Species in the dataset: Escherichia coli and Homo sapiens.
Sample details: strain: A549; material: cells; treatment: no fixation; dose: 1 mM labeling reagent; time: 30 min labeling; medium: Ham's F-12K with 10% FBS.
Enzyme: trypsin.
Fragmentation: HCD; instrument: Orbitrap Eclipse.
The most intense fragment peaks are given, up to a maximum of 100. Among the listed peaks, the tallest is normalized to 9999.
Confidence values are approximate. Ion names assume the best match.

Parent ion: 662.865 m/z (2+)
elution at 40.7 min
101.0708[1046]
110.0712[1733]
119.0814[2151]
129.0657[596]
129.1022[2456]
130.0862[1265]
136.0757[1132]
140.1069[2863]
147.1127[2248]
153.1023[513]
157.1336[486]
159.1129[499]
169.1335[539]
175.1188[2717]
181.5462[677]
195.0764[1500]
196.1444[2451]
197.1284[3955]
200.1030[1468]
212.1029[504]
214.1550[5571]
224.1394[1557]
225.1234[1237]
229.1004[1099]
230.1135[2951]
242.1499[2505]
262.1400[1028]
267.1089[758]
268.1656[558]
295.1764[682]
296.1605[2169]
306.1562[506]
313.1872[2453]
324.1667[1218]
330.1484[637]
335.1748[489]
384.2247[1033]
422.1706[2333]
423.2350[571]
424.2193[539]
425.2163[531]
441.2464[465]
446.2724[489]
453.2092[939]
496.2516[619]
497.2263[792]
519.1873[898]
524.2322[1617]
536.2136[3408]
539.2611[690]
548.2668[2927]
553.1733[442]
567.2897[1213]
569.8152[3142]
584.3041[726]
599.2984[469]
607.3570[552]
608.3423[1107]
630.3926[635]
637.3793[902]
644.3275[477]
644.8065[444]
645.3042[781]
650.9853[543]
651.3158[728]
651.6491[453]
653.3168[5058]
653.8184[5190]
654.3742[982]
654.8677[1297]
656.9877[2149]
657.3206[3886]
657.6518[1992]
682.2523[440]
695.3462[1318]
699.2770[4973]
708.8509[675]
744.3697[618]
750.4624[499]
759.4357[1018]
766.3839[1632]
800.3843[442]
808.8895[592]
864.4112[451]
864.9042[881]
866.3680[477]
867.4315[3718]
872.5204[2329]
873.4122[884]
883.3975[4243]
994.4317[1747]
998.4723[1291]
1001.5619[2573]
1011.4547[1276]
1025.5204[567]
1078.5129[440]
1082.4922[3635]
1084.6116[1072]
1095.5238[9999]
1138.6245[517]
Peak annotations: y1 +R (175.12), y3 +SK(+56.03) (446.27), y4 +K(+56.03) (630.39), y5 +E (759.44), y6 +L (872.52), y7 +E (1001.56), y8 +H (1138.62), y8²⁺ (569.82), b3 +SVH (324.17), b4 +E (453.21), b3-H2O (306.16), b9-NH3²⁺ (567.29), a2 (159.11), a4 (425.22), Imm-H (110.07)
Candidates: {"SVHELEK(+56.03)SK(+56.03)R": "40%"}
Observed mass: 1323.715 Da